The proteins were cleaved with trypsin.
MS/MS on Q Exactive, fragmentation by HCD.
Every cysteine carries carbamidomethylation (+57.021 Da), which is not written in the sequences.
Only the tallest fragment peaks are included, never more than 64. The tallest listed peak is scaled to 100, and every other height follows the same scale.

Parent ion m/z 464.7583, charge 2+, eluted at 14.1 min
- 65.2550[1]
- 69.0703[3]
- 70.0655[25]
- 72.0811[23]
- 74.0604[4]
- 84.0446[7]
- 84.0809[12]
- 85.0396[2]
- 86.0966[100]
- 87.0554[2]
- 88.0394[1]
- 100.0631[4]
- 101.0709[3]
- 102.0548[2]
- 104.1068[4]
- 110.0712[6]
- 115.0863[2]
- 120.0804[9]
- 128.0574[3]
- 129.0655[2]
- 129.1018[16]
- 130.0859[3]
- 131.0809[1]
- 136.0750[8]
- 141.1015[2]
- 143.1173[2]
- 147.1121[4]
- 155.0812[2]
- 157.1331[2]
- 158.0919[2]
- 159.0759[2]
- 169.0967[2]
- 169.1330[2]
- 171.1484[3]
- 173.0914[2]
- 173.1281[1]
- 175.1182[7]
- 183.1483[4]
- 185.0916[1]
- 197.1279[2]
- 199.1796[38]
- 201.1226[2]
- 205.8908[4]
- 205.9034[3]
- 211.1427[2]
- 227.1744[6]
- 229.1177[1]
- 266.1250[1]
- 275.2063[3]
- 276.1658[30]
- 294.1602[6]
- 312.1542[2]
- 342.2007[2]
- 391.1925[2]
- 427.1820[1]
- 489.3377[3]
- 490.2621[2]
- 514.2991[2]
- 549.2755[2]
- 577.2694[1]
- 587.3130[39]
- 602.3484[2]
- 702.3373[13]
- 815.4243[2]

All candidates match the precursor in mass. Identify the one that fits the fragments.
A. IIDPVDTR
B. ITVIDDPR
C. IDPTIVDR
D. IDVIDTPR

IIDPVDTR, option A.

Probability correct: 0.99
Identified fragments:
m/z 175.1182: y(1) +R
m/z 276.1658: y(2) +T
m/z 391.1925: y(3) +D
m/z 490.2621: y(4) +V
m/z 587.3130: y(5) +P
m/z 294.1602: y(5)++
m/z 702.3373: y(6) +D
m/z 815.4243: y(7) +I
m/z 227.1744: b(2) +II
m/z 342.2007: b(3) +D
m/z 158.0919: y(1)-NH3
m/z 199.1796: a(2)
m/z 169.1330: int PV-CO
m/z 197.1279: int PV
m/z 201.1226: int ID-CO
m/z 229.1177: int ID
m/z 312.1542: int DPV
m/z 427.1820: int DPVD
m/z 70.0655: imm. P
m/z 72.0811: imm. V
m/z 74.0604: imm. T
m/z 86.0966: imm. L/I
m/z 88.0394: imm. D